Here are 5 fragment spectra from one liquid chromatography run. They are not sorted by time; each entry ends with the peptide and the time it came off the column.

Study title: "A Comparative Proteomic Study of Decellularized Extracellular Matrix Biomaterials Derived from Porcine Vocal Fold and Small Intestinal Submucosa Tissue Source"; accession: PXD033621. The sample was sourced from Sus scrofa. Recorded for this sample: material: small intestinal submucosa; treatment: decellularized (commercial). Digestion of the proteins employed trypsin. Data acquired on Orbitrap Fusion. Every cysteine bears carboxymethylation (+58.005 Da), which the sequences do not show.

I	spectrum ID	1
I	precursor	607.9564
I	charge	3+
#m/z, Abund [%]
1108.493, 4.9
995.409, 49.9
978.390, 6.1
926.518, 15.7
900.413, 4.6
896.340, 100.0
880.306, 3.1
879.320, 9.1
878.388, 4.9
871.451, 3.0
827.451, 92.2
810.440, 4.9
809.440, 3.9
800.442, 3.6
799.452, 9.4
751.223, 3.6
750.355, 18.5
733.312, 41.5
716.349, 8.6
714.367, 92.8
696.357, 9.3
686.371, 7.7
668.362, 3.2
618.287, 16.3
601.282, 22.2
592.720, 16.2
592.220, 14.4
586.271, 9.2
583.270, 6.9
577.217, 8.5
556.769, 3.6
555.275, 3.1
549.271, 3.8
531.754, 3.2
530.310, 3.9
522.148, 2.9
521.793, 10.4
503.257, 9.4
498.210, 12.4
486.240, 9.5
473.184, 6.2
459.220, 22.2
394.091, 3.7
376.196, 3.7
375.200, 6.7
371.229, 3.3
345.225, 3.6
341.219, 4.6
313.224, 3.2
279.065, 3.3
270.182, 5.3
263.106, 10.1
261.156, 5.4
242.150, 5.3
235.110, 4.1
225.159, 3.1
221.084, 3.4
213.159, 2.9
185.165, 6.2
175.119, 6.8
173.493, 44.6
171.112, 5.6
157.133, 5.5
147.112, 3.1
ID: KLEDDILVM(+31.99)DDQNNK
Confidence: 90%
Fragment assignments:
147.112 y1
185.165 internal LV-CO
213.159 internal LV
225.159 b2-NH3
235.110 internal VM(+31.99)-CO
261.156 y2
263.106 internal VM(+31.99)
279.065 internal M(+31.99)D
371.229 b3
375.200 y3
394.091 internal M(+31.99)DD
498.210 y8^2
503.257 y4
522.148 internal M(+31.99)DDQ
583.270 b5-H2O
601.282 b5
618.287 y5
686.371 a6
696.357 b6-H2O
714.367 b6
733.312 y6
799.452 a7
809.440 b7-H2O
827.451 b7
879.320 y7-NH3
896.340 y7
926.518 b8
978.390 y8-NH3
995.409 y8
1108.493 y9
RT (min): 47.5

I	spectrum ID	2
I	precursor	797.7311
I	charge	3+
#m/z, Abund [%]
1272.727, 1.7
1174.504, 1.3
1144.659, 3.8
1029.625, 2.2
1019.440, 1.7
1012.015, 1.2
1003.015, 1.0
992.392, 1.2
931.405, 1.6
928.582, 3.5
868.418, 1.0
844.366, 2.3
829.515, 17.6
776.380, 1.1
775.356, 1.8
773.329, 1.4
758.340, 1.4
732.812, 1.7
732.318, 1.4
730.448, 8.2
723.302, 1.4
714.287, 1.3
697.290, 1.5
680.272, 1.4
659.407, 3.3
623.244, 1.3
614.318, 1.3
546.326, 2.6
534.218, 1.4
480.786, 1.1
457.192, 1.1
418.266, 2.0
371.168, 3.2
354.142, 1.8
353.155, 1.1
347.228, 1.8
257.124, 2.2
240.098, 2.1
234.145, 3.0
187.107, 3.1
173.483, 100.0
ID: QQNPN(+0.98)GGFSSTQDTVVALQALSK
Confidence: 95%
Fragment assignments:
234.145 y2
240.098 b2-NH3
257.124 b2
347.228 y3
353.155 b3-H2O
354.142 b3-NH3
371.168 b3
418.266 y4
546.326 y5
623.244 b6-NH3
659.407 y6
680.272 b7-NH3
697.290 b7
730.448 y7
829.515 y8
844.366 b8
928.582 y9
1029.625 y10
1144.659 y11
1272.727 y12
RT (min): 94.2

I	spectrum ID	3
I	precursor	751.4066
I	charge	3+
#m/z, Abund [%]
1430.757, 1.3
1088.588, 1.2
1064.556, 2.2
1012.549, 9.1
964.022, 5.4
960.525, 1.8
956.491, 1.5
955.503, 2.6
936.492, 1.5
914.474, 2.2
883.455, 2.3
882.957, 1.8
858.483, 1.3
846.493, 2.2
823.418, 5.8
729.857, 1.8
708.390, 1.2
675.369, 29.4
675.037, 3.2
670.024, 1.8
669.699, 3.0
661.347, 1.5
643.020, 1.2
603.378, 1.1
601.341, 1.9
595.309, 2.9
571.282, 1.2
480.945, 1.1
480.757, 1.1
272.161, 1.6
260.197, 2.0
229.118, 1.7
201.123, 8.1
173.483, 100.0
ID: DLPPDTALLDLQNN(+0.98)KITEIK
Confidence: 90%
Runners-up: DLPPDTALLDLQN(+0.98)NKITEIK 5%
The peaks do not settle the modification site.
Fragment assignments (best match):
201.123 a2
229.118 b2
260.197 y2
595.309 internal PPDTAL
601.341 y10^2
643.020 y17^3
675.369 y18^3
823.418 b8
846.493 y7
955.503 y17-NH3^2
964.022 y17^2
1012.549 y18^2
1088.588 y9
RT (min): 95.0

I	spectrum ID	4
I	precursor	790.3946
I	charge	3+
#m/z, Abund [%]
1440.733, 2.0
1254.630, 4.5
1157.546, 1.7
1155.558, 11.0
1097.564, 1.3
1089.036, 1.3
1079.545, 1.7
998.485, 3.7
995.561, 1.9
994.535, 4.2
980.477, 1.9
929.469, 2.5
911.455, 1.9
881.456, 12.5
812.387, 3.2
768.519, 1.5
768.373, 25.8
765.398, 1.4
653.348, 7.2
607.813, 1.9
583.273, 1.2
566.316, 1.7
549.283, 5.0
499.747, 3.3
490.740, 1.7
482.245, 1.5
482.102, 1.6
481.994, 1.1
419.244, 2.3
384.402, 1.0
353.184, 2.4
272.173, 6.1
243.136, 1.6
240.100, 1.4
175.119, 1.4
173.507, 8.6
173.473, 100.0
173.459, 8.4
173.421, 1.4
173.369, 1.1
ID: EQLETQTVSVVCLLN(+0.98)SFFPR
Confidence: 99%
Fragment assignments:
175.119 y1
240.100 b2-H2O
243.136 internal LE
272.173 y2
353.184 b3-H2O
419.244 y3
549.283 y4-NH3
566.316 y4
583.273 b5-H2O
653.348 y5
768.373 y6
812.387 b7-H2O
881.456 y7
911.455 b8-H2O
929.469 b8
994.535 y8
998.485 b9-H2O
1097.564 b10-H2O
1155.558 y9
1254.630 y10
1440.733 y12
RT (min): 133.3

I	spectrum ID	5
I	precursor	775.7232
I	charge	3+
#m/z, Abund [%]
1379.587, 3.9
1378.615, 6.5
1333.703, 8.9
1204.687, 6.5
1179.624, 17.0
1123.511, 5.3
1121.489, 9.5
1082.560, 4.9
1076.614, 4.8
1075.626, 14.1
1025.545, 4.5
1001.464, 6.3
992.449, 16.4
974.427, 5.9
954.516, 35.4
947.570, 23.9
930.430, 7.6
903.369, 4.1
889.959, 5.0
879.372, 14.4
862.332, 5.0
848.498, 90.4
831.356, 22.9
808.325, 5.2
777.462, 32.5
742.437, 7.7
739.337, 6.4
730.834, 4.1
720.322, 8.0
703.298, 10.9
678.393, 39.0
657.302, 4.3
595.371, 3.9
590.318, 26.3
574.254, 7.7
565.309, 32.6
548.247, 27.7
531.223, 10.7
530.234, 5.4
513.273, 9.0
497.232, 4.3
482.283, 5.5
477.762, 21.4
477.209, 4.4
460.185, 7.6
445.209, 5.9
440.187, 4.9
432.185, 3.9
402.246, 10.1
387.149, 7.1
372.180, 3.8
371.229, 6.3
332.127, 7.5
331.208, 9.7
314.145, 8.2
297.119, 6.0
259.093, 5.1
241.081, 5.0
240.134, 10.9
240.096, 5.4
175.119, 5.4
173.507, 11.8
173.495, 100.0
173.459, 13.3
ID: QGQYAP(+15.99)M(+15.99)AIEEQVAVIYAGVR
Confidence: 90%
Fragment assignments:
175.119 y1
241.081 internal EE-H2O
259.093 internal EE
297.119 b3-NH3
314.145 b3
331.208 y3
332.127 internal AP(+15.99)M(+15.99)
387.149 internal EEQ
402.246 y4
445.209 internal P(+15.99)M(+15.99)AI
460.185 b4-NH3
477.209 b4
530.234 b5-H2O
531.223 b5-NH3
548.247 b5
565.309 y5
574.254 internal P(+15.99)M(+15.99)AIE
678.393 y6
703.298 internal P(+15.99)M(+15.99)AIEE
777.462 y7
808.325 b7
848.498 y8
862.332 b8-NH3
879.372 b8
947.570 y9
992.449 b9
1075.626 y10
1121.489 b10
1333.703 y12
RT (min): 115.4